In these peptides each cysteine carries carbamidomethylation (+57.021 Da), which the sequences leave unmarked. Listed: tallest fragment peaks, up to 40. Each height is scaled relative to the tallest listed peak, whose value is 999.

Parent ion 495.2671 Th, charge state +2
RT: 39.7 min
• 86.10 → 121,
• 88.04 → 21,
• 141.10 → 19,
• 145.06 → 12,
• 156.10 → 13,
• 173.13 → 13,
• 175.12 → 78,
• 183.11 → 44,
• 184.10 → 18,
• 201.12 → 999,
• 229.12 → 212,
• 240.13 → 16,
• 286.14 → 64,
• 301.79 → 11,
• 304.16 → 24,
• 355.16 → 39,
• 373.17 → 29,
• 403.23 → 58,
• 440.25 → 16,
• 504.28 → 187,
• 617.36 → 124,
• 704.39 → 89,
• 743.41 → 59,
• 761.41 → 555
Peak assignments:
  175.12 y1 +R
  304.16 y2 +E
  403.23 y3 +V
  504.28 y4 +T
  617.36 y5 +L
  704.39 y6 +S
  761.41 y7 +G
  229.12 b2 +DL
  286.14 b3 +G
  373.17 b4 +S
  743.41 y7-H2O
  355.16 b4-H2O
  88.04 a1
  201.12 a2
  145.06 internal GS
  86.10 L/I immonium
Best hit: DLGSLTVER
Confidence in the match: 0.99
Mods: none | Elemental formula: C41H72N12O16 | Precursor mass error: +0.7 ppm | Share of listed intensity explained: 95% | Bond coverage: 7 of 8 | Organism: Sordaria macrospora | Observed mass: 988.520 Da | Residues whose order the peaks leave open: D1-L2

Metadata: Sample species: Sordaria macrospora. The protein sample was treated with trypsin for digestion.